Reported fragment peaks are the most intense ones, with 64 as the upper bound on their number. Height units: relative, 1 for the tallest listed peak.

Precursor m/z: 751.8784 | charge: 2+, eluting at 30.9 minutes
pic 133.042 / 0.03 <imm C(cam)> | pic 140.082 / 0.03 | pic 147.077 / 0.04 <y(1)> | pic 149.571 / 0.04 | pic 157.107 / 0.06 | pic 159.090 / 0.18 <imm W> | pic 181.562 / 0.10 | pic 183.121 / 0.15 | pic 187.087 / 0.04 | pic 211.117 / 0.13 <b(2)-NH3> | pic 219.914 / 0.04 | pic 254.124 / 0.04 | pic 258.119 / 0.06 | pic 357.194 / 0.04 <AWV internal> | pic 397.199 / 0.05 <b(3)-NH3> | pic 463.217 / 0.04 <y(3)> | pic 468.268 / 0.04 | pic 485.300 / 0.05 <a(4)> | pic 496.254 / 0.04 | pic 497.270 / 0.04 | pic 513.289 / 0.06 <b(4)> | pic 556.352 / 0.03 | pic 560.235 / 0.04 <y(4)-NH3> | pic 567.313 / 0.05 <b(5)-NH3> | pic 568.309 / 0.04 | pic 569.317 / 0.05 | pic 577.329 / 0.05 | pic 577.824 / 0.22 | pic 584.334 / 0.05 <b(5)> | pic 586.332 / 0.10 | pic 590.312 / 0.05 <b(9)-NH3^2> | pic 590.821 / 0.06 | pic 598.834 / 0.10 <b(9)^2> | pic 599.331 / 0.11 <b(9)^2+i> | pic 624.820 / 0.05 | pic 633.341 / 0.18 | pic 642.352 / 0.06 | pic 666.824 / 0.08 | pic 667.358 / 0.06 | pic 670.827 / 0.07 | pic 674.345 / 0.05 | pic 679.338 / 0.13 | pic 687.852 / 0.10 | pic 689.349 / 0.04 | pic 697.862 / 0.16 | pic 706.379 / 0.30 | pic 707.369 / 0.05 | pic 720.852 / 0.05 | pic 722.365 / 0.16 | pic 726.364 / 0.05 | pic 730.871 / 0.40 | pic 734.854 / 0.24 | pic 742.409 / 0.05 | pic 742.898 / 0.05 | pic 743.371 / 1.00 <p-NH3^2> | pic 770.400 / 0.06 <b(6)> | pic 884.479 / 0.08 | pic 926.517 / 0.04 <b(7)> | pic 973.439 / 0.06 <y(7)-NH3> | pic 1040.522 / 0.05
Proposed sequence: RAWVAWRNRC(cam)Q [0.99]
PTMs: carbamidomethylation on C10
Error: -3.4 ppm
Explained intensity: 37%
Organism: Homo sapiens
Observed mass: 1501.742 Da

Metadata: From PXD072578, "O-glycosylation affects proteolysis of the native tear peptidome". The sample derives from Homo sapiens. The sample: material: tear fluid; extract: endogenous peptides (10 kDa filtrate). The experiment did not involve protease digestion of the sample. Recorded with HCD fragmentation (instrument: Orbitrap Eclipse).